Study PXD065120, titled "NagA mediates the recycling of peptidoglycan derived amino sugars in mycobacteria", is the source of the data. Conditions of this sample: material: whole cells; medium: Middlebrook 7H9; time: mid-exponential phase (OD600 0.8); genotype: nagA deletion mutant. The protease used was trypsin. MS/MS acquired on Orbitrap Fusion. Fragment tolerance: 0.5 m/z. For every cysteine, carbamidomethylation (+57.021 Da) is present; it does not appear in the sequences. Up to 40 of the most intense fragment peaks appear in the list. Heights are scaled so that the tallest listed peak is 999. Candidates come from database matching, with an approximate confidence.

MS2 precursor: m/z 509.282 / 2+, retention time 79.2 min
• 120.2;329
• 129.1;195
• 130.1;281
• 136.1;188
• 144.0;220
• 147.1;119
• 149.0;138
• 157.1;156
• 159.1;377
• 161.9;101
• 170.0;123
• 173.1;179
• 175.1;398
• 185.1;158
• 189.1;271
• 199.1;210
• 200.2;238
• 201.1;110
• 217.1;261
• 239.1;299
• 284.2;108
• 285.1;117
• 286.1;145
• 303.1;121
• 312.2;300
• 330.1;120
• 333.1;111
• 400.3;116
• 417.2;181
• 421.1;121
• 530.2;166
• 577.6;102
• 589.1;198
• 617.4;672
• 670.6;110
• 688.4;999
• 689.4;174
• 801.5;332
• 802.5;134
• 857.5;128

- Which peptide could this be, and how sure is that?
  #1 DTLASLLER (0.99)

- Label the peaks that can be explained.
  175.1 = y1, 417.2 = y3, 530.2 = y4, 617.4 = y5, 688.4 = y6, 801.5 = y7, 217.1 = b2, 330.1 = b3, 157.1 = y1-H2O, 286.1 = y2-H2O, 400.3 = y3-NH3, 199.1 = b2-H2O, 312.2 = b3-H2O, 189.1 = a2, 689.4 = y6 iso1, 802.5 = y7 iso1

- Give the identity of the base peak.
  The ion at m/z 688.4 is y6, corresponding to the last 6 residues (ASLLER), charge 1+.

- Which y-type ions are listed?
  y1, y3, y4, y5, y6 and y7.